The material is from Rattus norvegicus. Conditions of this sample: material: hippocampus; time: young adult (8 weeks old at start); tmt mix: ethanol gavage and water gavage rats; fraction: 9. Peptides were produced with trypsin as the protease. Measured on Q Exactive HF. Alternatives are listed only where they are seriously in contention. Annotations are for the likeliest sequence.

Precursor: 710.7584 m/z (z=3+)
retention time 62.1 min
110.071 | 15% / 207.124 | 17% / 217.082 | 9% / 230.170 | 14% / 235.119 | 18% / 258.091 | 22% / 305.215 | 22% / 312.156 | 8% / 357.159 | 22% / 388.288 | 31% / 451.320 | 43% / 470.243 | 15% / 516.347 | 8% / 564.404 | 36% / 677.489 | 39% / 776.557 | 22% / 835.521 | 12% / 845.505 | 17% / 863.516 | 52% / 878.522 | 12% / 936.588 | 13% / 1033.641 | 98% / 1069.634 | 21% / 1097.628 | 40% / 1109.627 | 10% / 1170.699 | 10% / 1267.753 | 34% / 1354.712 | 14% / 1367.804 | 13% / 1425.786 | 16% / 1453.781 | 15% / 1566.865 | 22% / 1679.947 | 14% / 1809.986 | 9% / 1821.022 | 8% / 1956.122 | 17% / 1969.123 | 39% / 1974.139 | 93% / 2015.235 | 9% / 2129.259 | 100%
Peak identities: 451.320 is y1 +K(tmtpro), 564.404 is y2 +L, 677.489 is y3 +L, 776.557 is y4 +V, 936.588 is y5 +C(cam), 1033.641 is y6 +P, 1170.699 is y7 +H, 1267.753 is y8 +P, 2015.235 is y12, 217.082 is b2 +DT, 863.516 is b5 +LTK(tmtpro), 1097.628 is b7 +PH, 1354.712 is b9 +PC(cam), 1453.781 is b10 +V, 1566.865 is b11 +L, 1679.947 is b12 +L, 312.156 is b3-H2O, 845.505 is b5-H2O, 835.521 is a5, 1069.634 is a7, 1425.786 is a10, 207.124 is int(PH-CO), 235.119 is int(PH), 258.091 is int(PC(cam)), 357.159 is int(PC(cam)V), 470.243 is int(PC(cam)VL), 110.071 is immonium H, 305.215 is whole tag
Best hit: DTLTK(tmtpro)PHPC(cam)VLLK(tmtpro) - 0.99
PTMs: a TMTpro tag on K5, carbamidomethylation on C9 and a TMTpro tag on K13
Chemical formula: C84[13C]14H166N20[15N]4O25S
Theoretical neutral mass: 2129.2528 Da
Bond coverage: 10 of 12
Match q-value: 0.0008
Protein match: Copine-6 (Cpne6, A6KH05)
Neutral mass: 2129.253 Da